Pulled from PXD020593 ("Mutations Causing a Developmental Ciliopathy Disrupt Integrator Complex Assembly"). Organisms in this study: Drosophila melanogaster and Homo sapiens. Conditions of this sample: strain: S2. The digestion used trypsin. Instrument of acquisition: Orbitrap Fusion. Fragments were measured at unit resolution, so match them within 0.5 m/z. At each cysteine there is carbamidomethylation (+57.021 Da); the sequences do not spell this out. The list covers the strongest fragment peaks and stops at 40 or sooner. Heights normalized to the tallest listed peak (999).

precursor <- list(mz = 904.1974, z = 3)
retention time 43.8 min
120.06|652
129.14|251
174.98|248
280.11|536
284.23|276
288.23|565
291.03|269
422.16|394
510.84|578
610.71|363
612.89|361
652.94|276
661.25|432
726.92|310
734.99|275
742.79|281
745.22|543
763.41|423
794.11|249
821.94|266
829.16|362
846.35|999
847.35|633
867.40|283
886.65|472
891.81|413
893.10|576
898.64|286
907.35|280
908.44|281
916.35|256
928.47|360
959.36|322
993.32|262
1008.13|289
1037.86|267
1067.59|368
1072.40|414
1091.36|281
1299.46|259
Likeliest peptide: RLPLVTNLLAETFGIILTPLDATTK
Certainty: firm
Mods: none; Molecular formula: C125H212N30O36; Precursor mass error: +0.9 ppm; Bond coverage: 10 of 24; Taxon: Drosophila melanogaster
Peak labels: 745.22 = y7, 846.35 = y8, 959.36 = y9, 1072.40 = y10, 907.35 = b8, 510.84 = b9^2+, 610.71 = b11^2+, 661.25 = b12^2+, 734.99 = b13^2+, 763.41 = b14^2+, 867.40 = b16-18^2+, 174.98 = y3^2+ or b3-18^2+, 120.06 = immonium F, 847.35 = y8 iso1